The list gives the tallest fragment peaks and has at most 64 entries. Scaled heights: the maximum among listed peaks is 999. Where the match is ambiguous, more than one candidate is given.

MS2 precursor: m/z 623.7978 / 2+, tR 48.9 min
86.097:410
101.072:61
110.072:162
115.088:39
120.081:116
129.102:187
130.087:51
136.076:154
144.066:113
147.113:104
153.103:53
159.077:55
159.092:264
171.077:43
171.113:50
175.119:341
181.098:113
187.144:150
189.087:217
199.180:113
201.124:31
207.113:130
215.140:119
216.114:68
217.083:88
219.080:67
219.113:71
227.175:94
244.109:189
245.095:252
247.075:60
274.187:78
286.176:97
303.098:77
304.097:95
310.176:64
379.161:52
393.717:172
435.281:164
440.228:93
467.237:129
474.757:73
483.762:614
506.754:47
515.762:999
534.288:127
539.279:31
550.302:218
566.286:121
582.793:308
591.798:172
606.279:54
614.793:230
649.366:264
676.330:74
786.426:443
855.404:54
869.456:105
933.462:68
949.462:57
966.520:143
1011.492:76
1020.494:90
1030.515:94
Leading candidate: DTPM(ox)HVDFLR
Estimated probability: 99%
Other possibilities: none in contention
Chemical formula: C54H83N15O17S
Monoisotopic mass: 1245.5812 Da
Precursor error: -0.1 ppm
Share of listed intensity explained: 57%
Precursor neutral mass: 1245.581 Da
Residues the ladder does not order: D7-L9
Assigned peaks:
86.097:410 = L/I immonium
101.072:61 = ?
110.072:162 = H immonium
115.088:39 = ?
120.081:116 = F immonium
129.102:187 = ?
130.087:51 = ?
136.076:154 = ?
144.066:113 = ?
147.113:104 = ?
153.103:53 = ?
159.077:55 = ?
159.092:264 = ?
171.077:43 = ?
171.113:50 = ?
175.119:341 = y1
181.098:113 = ?
187.144:150 = ?
189.087:217 = a2
199.180:113 = ?
201.124:31 = ?
207.113:130 = ?
215.140:119 = ?
216.114:68 = ?
217.083:88 = b2
219.080:67 = ?
219.113:71 = ?
227.175:94 = ?
244.109:189 = ?
245.095:252 = PM(ox) internal
247.075:60 = ?
274.187:78 = ?
286.176:97 = ?
303.098:77 = ?
304.097:95 = ?
310.176:64 = ?
379.161:52 = ?
393.717:172 = y6²⁺
435.281:164 = ?
440.228:93 = ?
467.237:129 = y7²⁺
474.757:73 = ?
483.762:614 = y8-CH4SO²⁺
506.754:47 = y8-H2O²⁺
515.762:999 = y8²⁺
534.288:127 = y9-CH4SO²⁺
539.279:31 = ?
550.302:218 = y4
566.286:121 = y9²⁺
582.793:308 = ?
591.798:172 = p-CH4SO²⁺
606.279:54 = ?
614.793:230 = p-H2O²⁺
649.366:264 = y5
676.330:74 = ?
786.426:443 = y6
855.404:54 = ?
869.456:105 = ?
933.462:68 = y7
949.462:57 = ?
966.520:143 = y8-CH4SO
1011.492:76 = ?
1020.494:90 = ?
1030.515:94 = y8

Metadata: Species of origin: Methylocystis hydrogenophila. Sample conditions: strain: SC2; material: cells. The enzyme used for digestion was trypsin. Instrument for these spectra: Q Exactive.